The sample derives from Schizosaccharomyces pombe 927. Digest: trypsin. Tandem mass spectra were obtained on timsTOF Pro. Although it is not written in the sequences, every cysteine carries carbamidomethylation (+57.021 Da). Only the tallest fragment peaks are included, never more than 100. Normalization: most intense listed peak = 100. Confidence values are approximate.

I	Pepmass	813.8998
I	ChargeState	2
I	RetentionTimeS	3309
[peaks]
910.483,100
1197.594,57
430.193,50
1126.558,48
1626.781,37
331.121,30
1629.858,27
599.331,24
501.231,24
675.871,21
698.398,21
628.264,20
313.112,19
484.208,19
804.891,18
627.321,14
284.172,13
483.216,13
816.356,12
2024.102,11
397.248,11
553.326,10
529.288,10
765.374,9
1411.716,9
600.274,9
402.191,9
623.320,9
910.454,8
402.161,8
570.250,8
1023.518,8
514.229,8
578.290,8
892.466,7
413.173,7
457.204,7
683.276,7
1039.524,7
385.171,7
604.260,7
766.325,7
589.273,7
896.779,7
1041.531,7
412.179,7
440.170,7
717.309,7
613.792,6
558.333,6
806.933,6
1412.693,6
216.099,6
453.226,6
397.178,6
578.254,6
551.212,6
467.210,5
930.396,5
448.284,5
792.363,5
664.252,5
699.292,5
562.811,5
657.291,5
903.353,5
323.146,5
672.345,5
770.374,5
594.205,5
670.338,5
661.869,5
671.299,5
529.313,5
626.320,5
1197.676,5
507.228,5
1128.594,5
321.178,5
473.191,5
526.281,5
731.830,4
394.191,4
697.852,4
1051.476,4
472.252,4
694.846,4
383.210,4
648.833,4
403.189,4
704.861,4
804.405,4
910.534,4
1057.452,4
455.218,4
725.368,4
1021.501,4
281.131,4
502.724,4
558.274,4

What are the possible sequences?
NTDVASEPDVAMLHK 99%

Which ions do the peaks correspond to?
284.172 y2 | 397.248 y3 | 599.331 y5 | 698.398 y6 | 910.483 y8 | 1039.524 y9 | 1126.558 y10 | 1197.594 y11 | 648.833 y12²⁺ | 1411.716 y13 | 216.099 b2 | 331.121 b3 | 430.193 b4 | 501.231 b5 | 717.309 b7 | 892.466 y8-H2O | 1021.501 y9-H2O | 313.112 b3-H2O | 412.179 b4-H2O | 413.173 b4-NH3 | 483.216 b5-H2O | 484.208 b5-NH3 | 570.250 b6-H2O | 699.292 b7-H2O | 731.830 b14-H2O²⁺ | 804.891 p-H2O²⁺ | 1626.781 p | 385.171 internal ASEP | 453.226 internal AMLH | 514.229 internal PDVAM | 627.321 internal PDVAML

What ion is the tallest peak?
You are looking at y8 at m/z 910.483, which corresponds to the last 8 residues (PDVAMLHK), charge 1+.

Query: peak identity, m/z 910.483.
m/z 910.483 is assigned as y8, that is, the last 8 residues (PDVAMLHK), charge 1+.